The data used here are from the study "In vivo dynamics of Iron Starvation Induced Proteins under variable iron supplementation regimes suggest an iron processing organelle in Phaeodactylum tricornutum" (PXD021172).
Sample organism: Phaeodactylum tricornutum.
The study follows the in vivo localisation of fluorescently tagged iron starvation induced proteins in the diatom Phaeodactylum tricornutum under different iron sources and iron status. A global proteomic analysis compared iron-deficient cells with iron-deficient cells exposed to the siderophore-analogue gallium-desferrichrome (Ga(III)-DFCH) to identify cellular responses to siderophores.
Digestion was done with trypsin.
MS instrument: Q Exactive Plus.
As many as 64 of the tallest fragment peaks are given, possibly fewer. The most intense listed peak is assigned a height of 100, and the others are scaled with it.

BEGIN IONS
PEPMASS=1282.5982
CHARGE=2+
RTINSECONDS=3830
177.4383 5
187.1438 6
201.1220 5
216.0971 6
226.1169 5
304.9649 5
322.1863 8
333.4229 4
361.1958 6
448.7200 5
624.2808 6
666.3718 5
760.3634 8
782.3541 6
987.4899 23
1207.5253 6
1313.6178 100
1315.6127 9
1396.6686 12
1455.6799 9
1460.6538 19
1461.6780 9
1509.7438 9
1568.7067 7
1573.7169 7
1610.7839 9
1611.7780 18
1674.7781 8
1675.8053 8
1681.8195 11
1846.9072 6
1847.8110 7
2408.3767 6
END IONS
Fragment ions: 1313.6178: y10, 987.4899: y7, 1460.6538: y11, 1681.8195: y14-CH4SO, 1610.7839: y13-CH4SO, 1509.7438: y12-CH4SO, 1674.7781: y13, 760.3634: y5, 1573.7169: y12, 361.1958: y2, 201.1220: b2
Candidate peptides:
#1 LSDDSSLTATLM[+15.9949]PNDNLNVE[+57.0215]WR (about even)
Neutral mass: 2563.182 Da